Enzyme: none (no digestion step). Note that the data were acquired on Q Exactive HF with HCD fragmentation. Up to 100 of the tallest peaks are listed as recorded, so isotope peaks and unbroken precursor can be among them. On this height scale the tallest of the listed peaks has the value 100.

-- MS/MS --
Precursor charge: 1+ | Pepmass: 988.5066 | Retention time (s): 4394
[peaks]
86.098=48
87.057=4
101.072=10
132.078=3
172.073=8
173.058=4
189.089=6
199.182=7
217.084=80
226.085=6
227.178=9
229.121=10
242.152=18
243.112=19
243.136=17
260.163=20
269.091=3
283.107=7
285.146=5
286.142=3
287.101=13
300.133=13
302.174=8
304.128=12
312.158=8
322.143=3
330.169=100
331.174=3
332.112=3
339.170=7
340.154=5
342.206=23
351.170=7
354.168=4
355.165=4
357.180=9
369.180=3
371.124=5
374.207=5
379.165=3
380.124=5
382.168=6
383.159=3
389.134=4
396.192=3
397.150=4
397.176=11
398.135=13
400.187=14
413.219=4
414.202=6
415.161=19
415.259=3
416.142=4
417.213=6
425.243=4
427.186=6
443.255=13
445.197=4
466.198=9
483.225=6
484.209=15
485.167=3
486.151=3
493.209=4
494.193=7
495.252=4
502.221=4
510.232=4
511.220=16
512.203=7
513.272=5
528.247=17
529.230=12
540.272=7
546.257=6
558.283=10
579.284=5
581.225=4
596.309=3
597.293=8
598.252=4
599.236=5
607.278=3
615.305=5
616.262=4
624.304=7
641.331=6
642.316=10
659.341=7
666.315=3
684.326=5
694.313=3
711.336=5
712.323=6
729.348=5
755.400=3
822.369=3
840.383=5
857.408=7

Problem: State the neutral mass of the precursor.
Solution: Taking the proton mass 1.00728 off the m/z and then multiplying by 1 gives 987.499 Da.

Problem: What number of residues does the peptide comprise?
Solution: A total of 9 residues.

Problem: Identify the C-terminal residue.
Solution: Leucine or isoleucine, L/I.

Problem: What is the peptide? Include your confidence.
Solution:
1. SEILDGNQL [confident]

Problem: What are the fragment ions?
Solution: 86.098 immonium L/I | 87.057 immonium N | 101.072 immonium Q | 172.073 int GN | 173.058 int DG | 189.089 a2 | 199.182 int IL-CO | 217.084 b2 | 227.178 int IL | 229.121 int LD | 242.152 y2-H2O | 243.112 int NQ | 243.136 int EI | 260.163 y2 | 286.142 int LDG | 287.101 int DGN | 300.133 int GNQ | 302.174 a3 | 330.169 b3 | 331.174 b3 isotope | 342.206 int ILD | 374.207 y3 | 400.187 int LDGN | 413.219 y4-H2O | 414.202 y4-NH3 | 415.161 int DGNQ | 415.259 a4 | 425.243 b4-H2O | 443.255 b4 | 528.247 y5-H2O | 529.230 y5-NH3 | 540.272 b5-H2O | 546.257 y5 | 558.283 b5 | 597.293 b6-H2O | 615.305 b6 | 641.331 y6-H2O | 642.316 y6-NH3 | 659.341 y6 | 711.336 b7-H2O | 712.323 b7-NH3 | 729.348 b7 | 755.400 y7-NH3 | 840.383 b8-NH3 | 857.408 b8

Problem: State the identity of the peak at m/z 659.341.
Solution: m/z 659.341 is y6: the last 6 residues (LDGNQL), charge 1+.

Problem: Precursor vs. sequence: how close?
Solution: Using the theoretical m/z of 988.4946, one obtains an error of +12.2 ppm.

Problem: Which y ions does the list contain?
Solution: y2, y3, y5 and y6.

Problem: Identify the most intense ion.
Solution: At m/z 330.169: b3, corresponding to the first 3 residues (SEI), charge 1+.